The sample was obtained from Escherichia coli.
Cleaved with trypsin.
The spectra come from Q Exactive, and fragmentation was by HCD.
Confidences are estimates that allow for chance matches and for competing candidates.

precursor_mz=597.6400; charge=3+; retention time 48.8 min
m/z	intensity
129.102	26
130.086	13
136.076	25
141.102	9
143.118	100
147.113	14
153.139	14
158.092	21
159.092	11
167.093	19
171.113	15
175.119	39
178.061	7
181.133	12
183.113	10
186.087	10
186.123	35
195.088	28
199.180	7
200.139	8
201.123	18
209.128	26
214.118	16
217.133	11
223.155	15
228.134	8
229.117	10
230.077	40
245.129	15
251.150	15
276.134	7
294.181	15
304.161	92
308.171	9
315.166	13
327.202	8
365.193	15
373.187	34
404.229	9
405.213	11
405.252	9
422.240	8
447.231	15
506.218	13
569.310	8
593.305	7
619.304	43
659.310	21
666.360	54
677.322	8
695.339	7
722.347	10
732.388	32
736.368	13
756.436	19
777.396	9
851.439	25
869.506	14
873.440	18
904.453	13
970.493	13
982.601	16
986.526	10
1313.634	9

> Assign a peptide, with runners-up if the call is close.
[Carbamidomethyl]-IGHLDEVTHIISDER
Chance of being right: 0.85
Other contenders: anything else 0.15

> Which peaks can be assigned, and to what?
* 143.118 = a1
* 158.092 = y1-17
* 171.113 = b1
* 175.119 = y1
* 200.139 = a2
* 228.134 = b2
* 304.161 = y2
* 308.171 = int(GHL)
* 365.193 = b3
* 506.218 = y4
* 593.305 = b5
* 619.304 = y5
* 722.347 = b6
* 732.388 = y6
* 851.439 = y7-18
* 904.453 = b8-18
* 970.493 = y8
* 1313.634 = y11

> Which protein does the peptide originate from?
L-fucose operon activator (fucR, P0ACK8), residues 220 to 234.